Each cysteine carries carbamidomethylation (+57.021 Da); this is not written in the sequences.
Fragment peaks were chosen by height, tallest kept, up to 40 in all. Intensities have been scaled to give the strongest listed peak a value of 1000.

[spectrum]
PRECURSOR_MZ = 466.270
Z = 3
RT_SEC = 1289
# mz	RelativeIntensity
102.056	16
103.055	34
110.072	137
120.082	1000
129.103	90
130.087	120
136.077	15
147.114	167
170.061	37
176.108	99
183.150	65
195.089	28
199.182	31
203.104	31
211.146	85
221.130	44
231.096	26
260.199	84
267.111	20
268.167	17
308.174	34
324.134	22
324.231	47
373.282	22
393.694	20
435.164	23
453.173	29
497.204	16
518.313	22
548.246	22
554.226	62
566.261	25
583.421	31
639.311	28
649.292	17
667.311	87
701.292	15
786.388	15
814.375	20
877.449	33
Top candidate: FTEEHGLPIILK
Estimated confidence: probable
Mods: none
Calculated mass: 1395.7762 Da
Intensity explained: 80%
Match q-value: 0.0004
Residues whose order the peaks leave open: F1-G6, P8-I9
Explained peaks: y(1) = 147.114; y(2) = 260.199; y(3) = 373.282; y(5) = 583.421; b(6) = 701.292; b(7) = 814.375; y(1)-H2O = 129.103; y(1)-NH3 = 130.087; a(2) = 221.130; a(7) = 786.388; LP-CO internal = 183.150; HG internal = 195.089; TE-CO internal = 203.104; LP internal = 211.146; TE internal = 231.096; EH internal = 267.111; GLP internal = 268.167; HGL internal = 308.174; EHG internal = 324.134; LPI internal = 324.231; EEHG internal = 453.173; TEEH internal = 497.204; Imm-E = 102.056; Imm-H = 110.072; Imm-F = 120.082

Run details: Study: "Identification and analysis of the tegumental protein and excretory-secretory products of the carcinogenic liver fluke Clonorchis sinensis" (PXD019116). Organisms in this study: Rattus norvegicus and Clonorchis sinensis. Sample conditions: time: adult stage. The digestion used trypsin. Instrument: LTQ Orbitrap Elite.